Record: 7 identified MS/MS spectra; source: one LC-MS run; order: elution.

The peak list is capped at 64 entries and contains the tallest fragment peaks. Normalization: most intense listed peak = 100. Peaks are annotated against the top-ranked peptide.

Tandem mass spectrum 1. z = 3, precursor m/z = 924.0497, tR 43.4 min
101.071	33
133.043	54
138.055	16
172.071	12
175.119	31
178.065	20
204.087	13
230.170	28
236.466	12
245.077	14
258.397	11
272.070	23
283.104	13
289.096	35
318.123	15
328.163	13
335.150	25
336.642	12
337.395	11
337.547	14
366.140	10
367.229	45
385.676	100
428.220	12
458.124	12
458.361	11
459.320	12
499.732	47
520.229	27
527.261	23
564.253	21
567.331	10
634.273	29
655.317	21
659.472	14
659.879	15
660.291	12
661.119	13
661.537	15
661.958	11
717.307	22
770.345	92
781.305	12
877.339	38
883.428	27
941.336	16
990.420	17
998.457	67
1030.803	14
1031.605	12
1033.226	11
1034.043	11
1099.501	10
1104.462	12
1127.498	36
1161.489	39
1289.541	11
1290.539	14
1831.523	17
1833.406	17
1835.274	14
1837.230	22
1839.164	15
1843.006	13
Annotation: 175.119 y1 +R | 335.150 y2 +C(+57.02) | 520.229 y4 +GQ | 634.273 y5 +N | 781.305 y6 +M(+15.99) | 941.336 y7 +C(+57.02) | 367.229 b1 +(+229.16)-H | 527.261 b2 +C(+57.02) | 655.317 b3 +Q | 328.163 b3++ | 770.345 b4 +D | 385.676 b4++ | 883.428 b5 +I | 998.457 b6 +D | 499.732 b6++ | 1127.498 b7 +E | 564.253 b7++ | 318.123 y2-NH3 | 717.307 y6-CH4SO | 877.339 y7-CH4SO | 990.420 y8-CH4SO | 1104.462 y9-CH4SO | 1161.489 y10-CH4SO | 1289.541 y11-CH4SO | 1099.501 a7 | 172.071 GN internal | 245.077 DE internal | 289.096 C(+57.02)Q internal | 101.071 imm(Q) | 133.043 imm(C(cam)) | 230.170 whole tag | 1290.539 y11-CH4SO 13C
Best candidate: (+229.16)-HC(+57.02)QDIDEC(+57.02)QQGNLC(+57.02)M(+15.99)NGQC(+57.02)R with an M+2 precursor (firm, 98%)
Modified residues: a TMT 6/10/11-plex tag on the N-terminus, carbamidomethylation on C2, carbamidomethylation on C8, carbamidomethylation on C14, oxidation on M15 and carbamidomethylation on C19; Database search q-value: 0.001; Stretches of unproven order: C8-L13, G17-Q18

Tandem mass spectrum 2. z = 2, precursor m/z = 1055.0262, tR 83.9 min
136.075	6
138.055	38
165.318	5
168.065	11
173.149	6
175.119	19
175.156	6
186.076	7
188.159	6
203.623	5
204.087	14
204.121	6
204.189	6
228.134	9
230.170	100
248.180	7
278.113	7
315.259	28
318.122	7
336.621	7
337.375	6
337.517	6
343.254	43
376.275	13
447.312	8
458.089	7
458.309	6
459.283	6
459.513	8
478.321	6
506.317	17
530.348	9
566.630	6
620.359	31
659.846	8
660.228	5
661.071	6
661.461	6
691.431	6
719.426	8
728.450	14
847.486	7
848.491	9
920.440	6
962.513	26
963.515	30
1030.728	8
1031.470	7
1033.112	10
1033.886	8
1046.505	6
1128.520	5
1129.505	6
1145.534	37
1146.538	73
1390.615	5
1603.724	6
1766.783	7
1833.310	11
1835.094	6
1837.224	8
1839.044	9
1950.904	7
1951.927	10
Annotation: 175.119 y1 +R | 1145.534 y9 | 343.254 b1 +(+229.16)-L | 506.317 b2 +Y | 620.359 b3 +N | 719.426 b4 +V | 847.486 b5 +Q | 962.513 b6 +D | 318.122 y2-NH3 | 315.259 a1 | 478.321 a2 | 691.431 a4 | 136.075 imm(Y) | 230.170 whole tag | 848.491 b5 13C | 963.515 b6 13C | 1146.538 y9 13C
Best candidate: (+229.16)-LYNVQDPETQQNLC(+57.02)R with an M+2 precursor (firm, 99%)
Modified residues: a TMT 6/10/11-plex tag on the N-terminus and carbamidomethylation on C14; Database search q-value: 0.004; Stretches of unproven order: P7-C14

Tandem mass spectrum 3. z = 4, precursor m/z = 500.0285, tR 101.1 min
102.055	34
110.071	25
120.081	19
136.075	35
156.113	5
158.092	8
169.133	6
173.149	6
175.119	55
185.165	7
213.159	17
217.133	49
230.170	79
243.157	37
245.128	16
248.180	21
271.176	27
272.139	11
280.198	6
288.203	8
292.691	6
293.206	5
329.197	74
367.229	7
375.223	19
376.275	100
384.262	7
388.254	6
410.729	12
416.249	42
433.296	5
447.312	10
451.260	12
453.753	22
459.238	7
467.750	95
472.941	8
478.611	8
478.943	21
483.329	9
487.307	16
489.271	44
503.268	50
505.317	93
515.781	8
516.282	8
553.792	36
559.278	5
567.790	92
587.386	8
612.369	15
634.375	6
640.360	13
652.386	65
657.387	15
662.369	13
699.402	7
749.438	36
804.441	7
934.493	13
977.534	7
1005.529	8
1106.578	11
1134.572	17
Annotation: 376.275 y1 +K(+229.16) | 505.317 y2 +E | 652.386 y3 +F | 749.438 y4 +P | 375.223 y4++ | 657.387 b4 | 329.197 b4++ | 410.729 b5++ +Y | 934.493 b6 +N | 467.750 b6++ | 1005.529 b7 +A | 503.268 b7++ | 1134.572 b8 +E | 567.790 b8++ | 487.307 y2-H2O | 634.375 y3-H2O | 640.360 b4-NH3 | 459.238 b6-NH3++ | 559.278 b8-NH3++ | 977.534 a7 | 1106.578 a8 | 217.133 PF-CO internal | 245.128 PF internal | 102.055 imm(E) | 120.081 imm(F) | 136.075 imm(Y) | 230.170 whole tag
Best candidate: (+229.16)-RGVDYNAEIPFEK(+229.16) with an M+1 precursor (firm, 99%)
Modified residues: a TMT 6/10/11-plex tag on the N-terminus and a TMT 6/10/11-plex tag on K13; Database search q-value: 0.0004; Stretches of unproven order: R1-D4

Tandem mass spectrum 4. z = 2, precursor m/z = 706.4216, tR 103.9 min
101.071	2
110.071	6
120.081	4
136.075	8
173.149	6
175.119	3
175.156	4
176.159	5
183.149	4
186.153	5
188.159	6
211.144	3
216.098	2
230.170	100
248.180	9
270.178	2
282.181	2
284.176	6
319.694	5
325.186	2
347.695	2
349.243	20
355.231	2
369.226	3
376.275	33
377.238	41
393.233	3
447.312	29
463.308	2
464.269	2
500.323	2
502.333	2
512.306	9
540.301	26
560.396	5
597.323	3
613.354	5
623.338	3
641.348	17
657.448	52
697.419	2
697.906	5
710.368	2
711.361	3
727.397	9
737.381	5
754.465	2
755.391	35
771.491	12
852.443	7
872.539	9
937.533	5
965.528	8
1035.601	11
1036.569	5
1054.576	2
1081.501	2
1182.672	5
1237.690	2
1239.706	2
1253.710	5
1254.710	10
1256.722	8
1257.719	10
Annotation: 376.275 y1 +K(+229.16) | 447.312 y2 +A | 560.396 y3 +I | 657.448 y4 +P | 771.491 y5 +N | 872.539 y6 +T | 1035.601 y7 +Y | 377.238 b1 +(+229.16)-F | 540.301 b2 +Y | 641.348 b3 +T | 755.391 b4 +N | 852.443 b5 +P | 965.528 b6 +I | 1036.569 b7 +A | 754.465 y5-NH3 | 623.338 b3-H2O | 737.381 b4-H2O | 349.243 a1 | 512.306 a2 | 613.354 a3 | 727.397 a4 | 937.533 a6 | 697.419 prec-H2O++ | 697.906 prec-NH3++ | 183.149 PI-CO internal | 211.144 PI internal | 216.098 TN internal | 282.181 PIA internal | 325.186 NPI internal | 120.081 imm(F) | 136.075 imm(Y) | 230.170 whole tag
Best candidate: (+229.16)-FYTNPIAK(+229.16) (firm, 99%)
Modified residues: a TMT 6/10/11-plex tag on the N-terminus and a TMT 6/10/11-plex tag on K8; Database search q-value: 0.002; Stretches of unproven order: none

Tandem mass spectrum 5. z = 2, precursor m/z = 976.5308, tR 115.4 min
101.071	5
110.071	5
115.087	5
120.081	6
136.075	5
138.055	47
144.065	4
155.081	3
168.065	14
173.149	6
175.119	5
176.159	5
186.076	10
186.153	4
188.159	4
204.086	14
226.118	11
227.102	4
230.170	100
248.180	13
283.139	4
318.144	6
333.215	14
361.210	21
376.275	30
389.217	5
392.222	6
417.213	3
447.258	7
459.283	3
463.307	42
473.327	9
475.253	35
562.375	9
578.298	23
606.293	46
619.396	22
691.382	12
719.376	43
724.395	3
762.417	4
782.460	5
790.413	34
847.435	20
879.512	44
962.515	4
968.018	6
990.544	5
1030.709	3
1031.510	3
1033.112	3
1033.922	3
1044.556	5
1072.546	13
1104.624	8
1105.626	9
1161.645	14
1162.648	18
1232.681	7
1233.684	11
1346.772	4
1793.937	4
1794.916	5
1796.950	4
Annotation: 376.275 y1 +K(+229.16) | 463.307 y2 +S | 562.375 y3 +V | 619.396 y4 +G | 782.460 y5 +Y | 879.512 y6 +P | 1104.624 y8 +PQ | 1161.645 y9 +G | 1232.681 y10 +A | 361.210 b1 +(+229.16)-M | 475.253 b2 +N | 606.293 b3 +M | 719.376 b4 +L | 790.413 b5 +A | 847.435 b6 +G | 1072.546 b8 +PQ | 990.544 y7-NH3 | 333.215 a1 | 447.258 a2 | 578.298 a3 | 691.382 a4 | 762.417 a5 | 1044.556 a8 | 155.081 GP internal | 226.118 PQ internal | 283.139 GPQ internal | 318.144 PYG internal | 417.213 PYGV internal | 101.071 imm(Q) | 136.075 imm(Y) | 230.170 whole tag | 1105.626 y8 13C | 1162.648 y9 13C | 1233.684 y10 13C
Best candidate: (+229.16)-MNMLAGPQPYGVSK(+229.16) with an M+1 precursor (firm, 99%)
Modified residues: a TMT 6/10/11-plex tag on the N-terminus and a TMT 6/10/11-plex tag on K14; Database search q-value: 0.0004; Stretches of unproven order: P7-Q8

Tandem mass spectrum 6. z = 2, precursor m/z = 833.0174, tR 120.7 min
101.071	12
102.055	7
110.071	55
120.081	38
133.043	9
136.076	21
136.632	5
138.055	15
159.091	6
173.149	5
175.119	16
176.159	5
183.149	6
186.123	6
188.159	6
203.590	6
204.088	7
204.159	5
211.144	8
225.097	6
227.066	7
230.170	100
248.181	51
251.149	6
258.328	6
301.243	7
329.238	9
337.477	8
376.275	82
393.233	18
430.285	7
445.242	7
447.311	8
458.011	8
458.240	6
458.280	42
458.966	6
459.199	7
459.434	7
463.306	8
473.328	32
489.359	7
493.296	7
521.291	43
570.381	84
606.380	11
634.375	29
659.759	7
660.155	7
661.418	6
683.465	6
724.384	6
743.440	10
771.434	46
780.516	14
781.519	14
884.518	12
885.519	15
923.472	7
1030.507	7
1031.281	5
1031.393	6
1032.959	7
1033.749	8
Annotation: 376.275 y1 +K(+229.16) | 473.328 y2 +P | 570.381 y3 +P | 683.465 y4 +L | 780.516 y5 +P | 393.233 b1 +(+229.16)-Y | 521.291 b2 +Q | 634.375 b3 +I | 771.434 b4 +H | 884.518 b5 +I | 493.296 a2 | 606.380 a3 | 743.440 a4 | 183.149 IP-CO internal | 211.144 IP internal | 251.149 IH internal | 101.071 imm(Q) | 110.071 imm(H) | 136.076 imm(Y) | 230.170 whole tag | 781.519 y5 13C | 885.519 b5 13C
Best candidate: (+229.16)-YQIHIPLPPK(+229.16) with an M+1 precursor (firm, 99%)
Modified residues: a TMT 6/10/11-plex tag on the N-terminus and a TMT 6/10/11-plex tag on K10; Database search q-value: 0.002; Stretches of unproven order: none

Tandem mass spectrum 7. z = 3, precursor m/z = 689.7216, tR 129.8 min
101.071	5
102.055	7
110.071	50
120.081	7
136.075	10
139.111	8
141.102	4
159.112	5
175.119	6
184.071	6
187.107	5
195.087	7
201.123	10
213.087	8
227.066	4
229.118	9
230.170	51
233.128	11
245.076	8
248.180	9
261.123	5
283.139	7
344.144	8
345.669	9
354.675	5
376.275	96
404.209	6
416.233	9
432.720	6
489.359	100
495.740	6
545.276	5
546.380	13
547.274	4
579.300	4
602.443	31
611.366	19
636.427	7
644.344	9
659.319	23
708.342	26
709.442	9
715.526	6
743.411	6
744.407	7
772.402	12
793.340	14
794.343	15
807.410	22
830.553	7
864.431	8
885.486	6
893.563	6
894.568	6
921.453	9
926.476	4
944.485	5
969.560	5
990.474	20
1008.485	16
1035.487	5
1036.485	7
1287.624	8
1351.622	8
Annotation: 376.275 y1 +K(+229.16) | 489.359 y2 +L | 602.443 y3 +I | 715.526 y4 +L | 830.553 y5 +D | 579.300 b3 +(+229.16)-TM(+15.99)T | 708.342 b4 +E | 807.410 b5 +V | 864.431 b6 +G | 921.453 b7 +G | 1008.485 b8 +S | 1351.622 b11 +VED | 644.344 b4-CH4SO | 743.411 b5-CH4SO | 944.485 b8-CH4SO | 990.474 b8-H2O | 1287.624 b11-CH4SO | 159.112 SV-CO internal | 187.107 SV internal | 201.123 EV-CO internal | 227.066 ED-H2O internal | 229.118 EV internal | 245.076 ED internal | 344.144 VED internal | 102.055 imm(E) | 230.170 whole tag | 744.407 b5-CH4SO 13C
Best candidate: (+229.16)-TM(+15.99)TEVGGSVEDLILK(+229.16) with an M+1 precursor (firm, 99%)
Modified residues: a TMT 6/10/11-plex tag on the N-terminus, oxidation on M2 and a TMT 6/10/11-plex tag on K15; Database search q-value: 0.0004; Stretches of unproven order: T1-T3, V9-E10

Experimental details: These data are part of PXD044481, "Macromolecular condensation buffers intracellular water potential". Origin (species): Mus musculus. Recorded for this sample: material: primary lung fibroblasts; tmt channels: control, hypoosmotic, hyperosmotic, low temperature, high temperature (duplicates) mixed in one run. The proteins underwent trypsin digestion. Instrument used: Q Exactive. Fragmentation used: HCD.